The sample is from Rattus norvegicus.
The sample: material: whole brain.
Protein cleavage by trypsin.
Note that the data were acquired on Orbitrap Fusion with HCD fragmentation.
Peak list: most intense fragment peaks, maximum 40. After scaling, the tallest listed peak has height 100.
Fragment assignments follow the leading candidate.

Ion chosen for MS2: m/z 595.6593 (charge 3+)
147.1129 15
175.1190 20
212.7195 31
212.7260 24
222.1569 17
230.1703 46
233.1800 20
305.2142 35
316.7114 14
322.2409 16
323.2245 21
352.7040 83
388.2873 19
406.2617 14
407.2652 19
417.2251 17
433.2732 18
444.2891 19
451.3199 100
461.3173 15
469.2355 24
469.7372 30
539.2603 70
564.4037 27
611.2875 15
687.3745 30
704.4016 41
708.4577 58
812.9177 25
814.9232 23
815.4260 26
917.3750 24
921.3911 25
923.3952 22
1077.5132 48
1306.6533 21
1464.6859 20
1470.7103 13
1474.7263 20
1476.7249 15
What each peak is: y(1) +K(+304.21) = 451.3199, y(2) +L = 564.4037, y(4) +GS = 708.4577, b(1) +(+304.21)-R = 461.3173, b(3) +QD = 704.4016, b(3)^2 = 352.7040, b(4)^2 +E = 417.2251, b(6) +ED = 1077.5132, b(6)^2 = 539.2603, b(8)^2 +GS = 611.2875, y(9)-18 = 1306.6533, b(3)-17 = 687.3745, b(4)-18 = 815.4260, intact tag = 305.2142
Proposed peptide: (+304.21)-RQDEEDGSLK(+304.21) (99%)
Molecular formula: C62[13C]14H127N17[15N]4O27; Monoisotopic mass: 1783.9561 Da; Error: -0.0 ppm; Share of listed intensity explained: 52%; Backbone bonds with an ion: 6 of 9; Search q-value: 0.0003; Order taken from the database: Q2-D3, E5-D6, G7-S8